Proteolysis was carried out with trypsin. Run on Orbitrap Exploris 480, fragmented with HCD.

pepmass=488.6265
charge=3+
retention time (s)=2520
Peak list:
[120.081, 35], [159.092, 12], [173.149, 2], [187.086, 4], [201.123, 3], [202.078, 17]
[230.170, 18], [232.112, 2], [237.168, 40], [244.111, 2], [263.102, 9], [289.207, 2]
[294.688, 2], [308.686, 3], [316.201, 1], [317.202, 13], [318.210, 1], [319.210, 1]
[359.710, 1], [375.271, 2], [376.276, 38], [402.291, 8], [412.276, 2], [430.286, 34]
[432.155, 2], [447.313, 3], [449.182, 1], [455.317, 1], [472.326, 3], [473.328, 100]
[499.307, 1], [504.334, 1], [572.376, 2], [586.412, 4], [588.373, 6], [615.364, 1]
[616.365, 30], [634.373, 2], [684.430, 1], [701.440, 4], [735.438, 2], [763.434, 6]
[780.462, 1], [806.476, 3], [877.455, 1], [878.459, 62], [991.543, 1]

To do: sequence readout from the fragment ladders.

The precursor appears at m/z 488.6265 with charge 3+; its neutral mass is 1462.858 Da.

y-ion ladder, read starting at the C-terminus, from H2O plus a proton (19.018):
y1 376.276: +357.258 = K(+229.16)
y2 473.328: +97.052 = P
y3 586.412: +113.084 = L/I
y4 701.440: +115.028 = D
Intact peptide (MH+) less the final y ion: 762.42 = an open gap

We read the b series from the N-terminus, starting from a proton (1.007):
b1 317.202: +316.195 = S with the terminal +229.16
b2 430.286: +113.084 = L/I
b3 616.365: +186.079 = W
b4 763.434: +147.069 = F
b5 878.459: +115.025 = D
b6 991.543: +113.084 = L/I
Going from the last b ion to the whole peptide (MH+ minus water): 454.31 = a gap (could be K(+229.16) + P, in either order)

This spectrum was matched to [TMT6plex]-SIWFDLPK[TMT6plex], which has a computed mass of 1462.859 Da. The mass differences alone cannot distinguish L from I.

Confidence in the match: high, 99%
Peak labels: immonium F 120.081 | immonium W 159.092 | whole tag 230.170 | y2++ 237.168 | internal FD 263.102 | a1 289.207 | b1 317.202 | y1 376.276 | a2 402.291 | b2-H2O 412.276 | b2 430.286 | internal WFD 449.182 | y2-H2O 455.317 | y2 473.328 | y3 586.412 | a3 588.373 | b3 616.365 | y4 701.440 | a4 735.438 | b4 763.434 | b5 878.459 | b6 991.543